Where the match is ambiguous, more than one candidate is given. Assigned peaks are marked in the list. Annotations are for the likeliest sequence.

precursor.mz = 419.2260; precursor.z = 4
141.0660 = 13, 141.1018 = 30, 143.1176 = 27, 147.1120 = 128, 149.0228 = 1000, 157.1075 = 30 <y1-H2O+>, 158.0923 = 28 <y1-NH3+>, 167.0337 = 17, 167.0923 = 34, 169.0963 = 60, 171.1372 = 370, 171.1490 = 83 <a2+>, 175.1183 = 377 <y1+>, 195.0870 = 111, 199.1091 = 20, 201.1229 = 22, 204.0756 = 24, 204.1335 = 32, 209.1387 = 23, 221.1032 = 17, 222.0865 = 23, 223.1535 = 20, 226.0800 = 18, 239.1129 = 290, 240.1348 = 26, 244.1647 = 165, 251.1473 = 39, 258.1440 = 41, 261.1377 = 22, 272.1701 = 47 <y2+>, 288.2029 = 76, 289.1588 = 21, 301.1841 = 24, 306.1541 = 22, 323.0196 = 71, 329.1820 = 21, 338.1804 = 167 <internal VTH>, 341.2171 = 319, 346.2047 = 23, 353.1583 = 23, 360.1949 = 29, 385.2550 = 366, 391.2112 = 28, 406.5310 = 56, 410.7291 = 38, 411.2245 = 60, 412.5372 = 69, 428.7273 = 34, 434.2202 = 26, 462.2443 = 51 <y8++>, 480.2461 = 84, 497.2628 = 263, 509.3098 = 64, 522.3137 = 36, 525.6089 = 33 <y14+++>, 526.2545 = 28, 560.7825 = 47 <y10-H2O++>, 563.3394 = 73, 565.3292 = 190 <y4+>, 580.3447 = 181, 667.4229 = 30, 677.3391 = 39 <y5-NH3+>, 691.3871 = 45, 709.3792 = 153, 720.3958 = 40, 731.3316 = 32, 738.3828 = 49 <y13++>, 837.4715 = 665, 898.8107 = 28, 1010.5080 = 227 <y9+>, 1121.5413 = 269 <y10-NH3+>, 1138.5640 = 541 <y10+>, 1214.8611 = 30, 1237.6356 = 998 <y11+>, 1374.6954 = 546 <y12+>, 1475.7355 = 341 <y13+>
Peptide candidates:
  VVTHVQSGTAEHRPR, 99%
Modified residues: none
Elemental formula: C70H116N26O22
Matched intensity: 42%
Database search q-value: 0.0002
Protein: Protein TANC1 (TANC1, Q9C0D5)
Position in protein: 1705-1719

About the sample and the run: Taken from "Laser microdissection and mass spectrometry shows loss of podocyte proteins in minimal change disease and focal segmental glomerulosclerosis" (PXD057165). Organism(s): Homo sapiens. Conditions of this sample: material: kidney glomeruli (laser-microdissected, FFPE biopsy); clinical group: membranous nephropathy. Proteolytic enzyme: trypsin. Mass spectrometer used: Q Exactive.